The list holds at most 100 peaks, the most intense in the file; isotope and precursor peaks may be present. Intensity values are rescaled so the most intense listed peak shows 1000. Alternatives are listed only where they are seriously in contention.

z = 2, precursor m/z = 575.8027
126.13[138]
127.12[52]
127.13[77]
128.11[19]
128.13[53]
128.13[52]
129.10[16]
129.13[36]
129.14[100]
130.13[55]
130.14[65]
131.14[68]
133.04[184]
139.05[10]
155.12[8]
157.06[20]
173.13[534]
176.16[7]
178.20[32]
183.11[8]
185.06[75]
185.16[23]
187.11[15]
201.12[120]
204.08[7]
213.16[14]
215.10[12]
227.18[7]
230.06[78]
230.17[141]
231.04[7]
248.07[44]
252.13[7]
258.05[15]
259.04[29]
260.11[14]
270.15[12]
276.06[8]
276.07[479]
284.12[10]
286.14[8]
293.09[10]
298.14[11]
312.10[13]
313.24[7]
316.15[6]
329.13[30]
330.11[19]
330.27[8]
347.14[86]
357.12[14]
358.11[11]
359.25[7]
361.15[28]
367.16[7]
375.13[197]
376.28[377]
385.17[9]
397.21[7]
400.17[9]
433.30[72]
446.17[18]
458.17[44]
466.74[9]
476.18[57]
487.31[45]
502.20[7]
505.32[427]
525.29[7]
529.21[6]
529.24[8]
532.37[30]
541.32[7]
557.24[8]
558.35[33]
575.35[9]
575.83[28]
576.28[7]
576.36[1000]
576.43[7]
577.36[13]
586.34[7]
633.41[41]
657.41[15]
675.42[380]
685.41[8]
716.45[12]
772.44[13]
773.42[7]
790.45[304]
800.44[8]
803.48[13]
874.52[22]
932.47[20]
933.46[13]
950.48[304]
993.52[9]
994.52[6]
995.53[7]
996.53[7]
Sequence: TVC(cam)DVAEK(tmt) - confident
PTMs: carbamidomethylation on C3 and a TMT 6/10/11-plex tag on K8 | Formula: C45[13C]4H84N11[15N]O17S | Intensity explained: 70% | Source protein: Perilipin-3 (Plin3, Q9DBG5) | Location: 58-65 | Taxon: Mus musculus | Observed mass: 1149.591 Da | Order taken from the database: T1-V2, V5-A6
Fragment assignments: 126.13 -> tag reporter, 127.12 -> tag reporter, 127.13 -> tag reporter, 128.13 -> tag reporter, 128.13 -> tag reporter, 129.13 -> tag reporter, 129.14 -> tag reporter, 130.13 -> tag reporter, 130.14 -> tag reporter, 131.14 -> tag reporter, 133.04 -> imm(C(cam)), 173.13 -> a2, 183.11 -> b2-H2O, 187.11 -> internal DV-CO, 201.12 -> b2, 215.10 -> internal DV, 230.17 -> whole tag, 248.07 -> internal C(cam)D-CO, 260.11 -> internal VC(cam), 276.07 -> internal C(cam)D, 286.14 -> internal DVA, 359.25 -> y1-NH3, 361.15 -> b3, 375.13 -> internal VC(cam)D, 376.28 -> y1, 446.17 -> internal C(cam)DVA, 458.17 -> b4-H2O, 466.74 -> y6-H2O^2, 476.18 -> b4, 487.31 -> y2-H2O, 505.32 -> y2, 557.24 -> b5-H2O, 558.35 -> y3-H2O, 657.41 -> y4-H2O, 675.42 -> y4, 772.44 -> y5-H2O, 773.42 -> y5-NH3, 790.45 -> y5, 932.47 -> y6-H2O, 933.46 -> y6-NH3, 950.48 -> y6

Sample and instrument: Organism(s): Mus musculus. Recorded for this sample: run type: fraction series; material: liver; genotype: Hlcs floxed; time: 24 h fasted; tmt mix: eGFP-injected control and iCre-injected Hlcs liver knockout; fraction: 14. Proteins were cut into peptides with trypsin. Spectra from Orbitrap Fusion Lumos, fragmentation method HCD.